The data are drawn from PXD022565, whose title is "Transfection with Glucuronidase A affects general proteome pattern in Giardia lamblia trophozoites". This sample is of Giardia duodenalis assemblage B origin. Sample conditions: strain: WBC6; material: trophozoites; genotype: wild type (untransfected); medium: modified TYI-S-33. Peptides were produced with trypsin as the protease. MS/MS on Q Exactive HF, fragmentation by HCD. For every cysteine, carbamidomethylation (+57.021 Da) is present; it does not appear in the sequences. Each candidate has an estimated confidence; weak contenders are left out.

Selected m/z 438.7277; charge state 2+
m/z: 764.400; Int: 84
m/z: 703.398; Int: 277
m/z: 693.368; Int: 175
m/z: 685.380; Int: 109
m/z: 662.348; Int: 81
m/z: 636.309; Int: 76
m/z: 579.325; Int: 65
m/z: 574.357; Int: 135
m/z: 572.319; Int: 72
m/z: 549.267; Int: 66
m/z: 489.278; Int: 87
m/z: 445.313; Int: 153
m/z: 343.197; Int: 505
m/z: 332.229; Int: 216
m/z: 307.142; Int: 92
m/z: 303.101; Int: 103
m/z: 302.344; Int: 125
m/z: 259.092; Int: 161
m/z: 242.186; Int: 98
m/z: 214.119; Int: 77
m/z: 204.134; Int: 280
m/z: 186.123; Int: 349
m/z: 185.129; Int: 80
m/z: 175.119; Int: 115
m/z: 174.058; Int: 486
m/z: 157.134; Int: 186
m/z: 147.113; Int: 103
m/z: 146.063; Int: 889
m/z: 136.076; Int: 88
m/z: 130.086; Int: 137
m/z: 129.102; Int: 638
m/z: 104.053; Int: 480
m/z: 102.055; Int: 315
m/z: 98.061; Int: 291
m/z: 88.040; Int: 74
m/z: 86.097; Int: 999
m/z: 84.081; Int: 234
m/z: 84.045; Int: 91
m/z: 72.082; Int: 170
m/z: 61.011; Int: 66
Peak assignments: {"147.11": "y1 +K", "204.13": "y2 +G", "332.23": "y3 +K", "445.31": "y4 +I", "574.36": "y5 +E", "703.40": "y6 +E", "174.06": "b1 +[+42.0106]-M", "303.10": "b2 +E", "129.10": "y1-H2O", "130.09": "y1-NH3", "186.12": "y2-H2O", "343.20": "y6-H2O^2+", "146.06": "a1", "242.19": "int(IK)", "259.09": "int(EE)", "84.05": "Imm-E-H2O", "84.08": "Imm-K-NH3", "86.10": "Imm-L/I", "102.06": "Imm-E", "104.05": "Imm-M"}
Call: [+42.0106]-MEEIKGK, probability 99%
Chemical formula: C37H65N9O13S | Precursor error: -1.6 ppm | Explained intensity: 75% | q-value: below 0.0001 | Protein: LSU ribosomal protein L35AE (QR46_0370, A0A132NZZ2) | Location: 1-7 | Organism: Giardia duodenalis | Precursor neutral mass: 875.441 Da